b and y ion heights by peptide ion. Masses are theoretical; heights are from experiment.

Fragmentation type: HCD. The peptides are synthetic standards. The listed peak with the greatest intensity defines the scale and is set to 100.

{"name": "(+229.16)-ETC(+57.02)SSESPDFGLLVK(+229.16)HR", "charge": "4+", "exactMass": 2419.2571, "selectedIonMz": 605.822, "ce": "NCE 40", "productMz": [175.1190,312.1779,335.2215,359.2128,384.7557,441.2978,460.2605,470.9521,497.8398,526.3505,599.8847,620.2911,657.3982,669.4357,705.9246,707.3232,749.4406,768.5042,794.3552,813.9619,881.5883,923.3978,1010.4298,1051.6937,1198.7622,1313.7891], "I": [90,10,8,32,8,12,43,5,8,38,100,52,45,12,60,43,27,15,32,8,15,25,8,10,8,8], "ann": ["y1","y2","y3++","b1","y4++","y5++","b2","y10+++","y6++","y7++","y8++","b3","y9++","y3","y10++","b4","y11++","y4","b5","y12++","y5","b6","b7","y7","y8","y9"]}

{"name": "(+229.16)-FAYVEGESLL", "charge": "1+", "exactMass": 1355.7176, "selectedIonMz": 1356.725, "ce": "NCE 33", "productMz": [377.2386,448.2757,611.3391,710.4075,839.4501,896.4716,1025.5142,1112.5461,1225.6302], "I": [40,67,100,58,49,17,35,27,9], "ann": ["b1","b2","b3","b4","b5","b6","b7","b8","b9"]}

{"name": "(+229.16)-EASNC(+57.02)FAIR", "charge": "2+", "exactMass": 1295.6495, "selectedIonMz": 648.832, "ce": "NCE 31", "productMz": [175.1190,288.2030,359.2128,430.2499,506.3085,517.2819,631.3249,666.3392,780.3821,791.3555,867.4141,938.4512,1009.4611,1122.5452], "I": [94,6,41,20,7,10,20,5,9,48,24,100,95,49], "ann": ["y1","y2","b1","b2","y4","b3","b4","y5","y6","b5","y7","y8","b7","b8"]}

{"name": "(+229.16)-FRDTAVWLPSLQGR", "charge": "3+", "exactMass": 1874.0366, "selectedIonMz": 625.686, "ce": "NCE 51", "productMz": [175.1190,232.1404,267.1735,324.6870,329.1876,360.1990,375.2108,377.2386,410.7294,460.2636,473.2831,533.3397,553.3032,560.3151,648.3667,657.3679,658.3716,749.4144,770.4519,820.4515,919.5199,956.5312,1055.5996,1105.5992], "I": [100,29,19,69,11,22,35,38,27,23,23,20,16,56,16,89,26,25,15,44,29,6,3,4], "ann": ["y1","y2","b2++","b3++","y6++","y3","b4++","b1","b5++","b6++","y4","b2","b7++","y5","b3","y6","b9++","b4","y7","b5","b6","y8","y9","b7"]}

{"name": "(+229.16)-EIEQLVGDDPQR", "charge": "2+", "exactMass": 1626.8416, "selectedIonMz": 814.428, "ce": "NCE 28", "productMz": [175.1190,359.2128,400.2303,472.2969,515.2573,601.3395,687.3057,729.3980,786.3741,842.4821,899.4581,941.5505,998.5720,1027.5167,1113.5989,1156.5593,1228.6259,1269.6433], "I": [13,15,100,7,11,12,3,17,3,15,2,10,2,3,10,3,29,4], "ann": ["y1","b1","y3","b2","y4","b3","y6","b4","y7","b5","y8","b6","b7","y9","b8","y10","b9","y11"]}

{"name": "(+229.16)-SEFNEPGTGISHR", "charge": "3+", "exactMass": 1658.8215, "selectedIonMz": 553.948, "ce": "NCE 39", "productMz": [175.1190,200.1086,256.6506,285.1613,312.1779,317.2022,335.6852,364.1959,399.2099,412.7223,446.2448,512.2939,569.3154,593.3132,670.3631,707.3562,727.3846,824.4373,836.3987,953.4799,990.4730], "I": [41,2,2,4,11,15,6,4,42,31,94,13,56,69,28,100,63,71,45,2,2], "ann": ["y1","y3++","y4++","y5++","y2","b1","y6++","y7++","y3","y8++","b2","y4","y5","b3","y6","b4","y7","y8","b5","y9","b7"]}

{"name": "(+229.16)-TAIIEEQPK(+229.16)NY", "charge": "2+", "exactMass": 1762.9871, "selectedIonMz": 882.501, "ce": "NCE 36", "productMz": [331.2179,402.2550,515.3391,628.4232,653.3820,734.9424,750.4348,757.4657,791.9639,878.4933,886.5083,1007.5359,1014.5669,1111.6196,1136.5785,1249.6626,1362.7467,1433.7838], "I": [31,68,73,34,8,11,100,40,9,10,38,12,31,1,14,14,5,5], "ann": ["b1","b2","b3","b4","y3","b9++","y4","b5","b10++","y5","b6","y6","b7","b8","y7","y8","y9","y10"]}

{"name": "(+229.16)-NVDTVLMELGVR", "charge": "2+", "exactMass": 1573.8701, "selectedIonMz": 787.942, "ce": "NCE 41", "productMz": [175.1190,331.2088,344.2131,443.2816,444.2929,558.3085,573.3355,659.3562,704.3760,758.4246,817.4600,871.5087,916.5284,1002.5491,1017.5761,1131.5917,1132.6030,1231.6715], "I": [100,21,91,24,88,84,10,67,11,92,21,85,15,13,91,29,34,21], "ann": ["y1","y3","b1","b2","y4","b3","y5","b4","y6","b5","y7","b6","y8","b7","y9","b8","y10","y11"]}

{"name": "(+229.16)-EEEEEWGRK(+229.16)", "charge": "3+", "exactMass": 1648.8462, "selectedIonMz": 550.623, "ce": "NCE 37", "productMz": [266.6920,295.2028,359.2128,376.2757,388.2425,452.7637,488.2554,517.2850,581.8063,589.3983,617.2980,637.7961,646.3276,746.3406,775.4776,875.3832,1061.4625,1118.4840], "I": [2,6,13,32,76,38,19,21,15,3,35,7,27,100,2,67,4,4], "ann": ["y2++","y3++","b1","y1","y4++","y5++","b2","y6++","y7++","y3","b3","b8++","y8++","b4","y4","b5","b6","b7"]}

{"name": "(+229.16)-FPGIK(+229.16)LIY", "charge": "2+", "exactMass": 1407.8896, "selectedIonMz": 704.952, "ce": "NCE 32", "productMz": [377.2386,474.2914,501.3311,516.8364,531.3129,557.8730,614.4151,644.3969,765.5072,878.5912,935.6127,1032.6655], "I": [75,2,18,15,2,45,77,5,9,3,5,100], "ann": ["b1","b2","b5++","y7++","b3","b6++","b7++","b4","y4","y5","y6","y7"]}

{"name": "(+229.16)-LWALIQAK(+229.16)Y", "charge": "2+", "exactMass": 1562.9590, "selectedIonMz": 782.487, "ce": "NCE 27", "productMz": [343.2543,529.3336,539.3391,600.3707,610.3762,691.9498,713.4548,738.4348,826.5388,851.5188,954.5974,964.6029,1025.6345,1035.6400,1221.7194], "I": [74,35,23,40,36,92,46,70,58,63,31,46,14,63,100], "ann": ["b1","b2","y2","b3","y3","b8++","b4","y4","b5","y5","b6","y6","b7","y7","y8"]}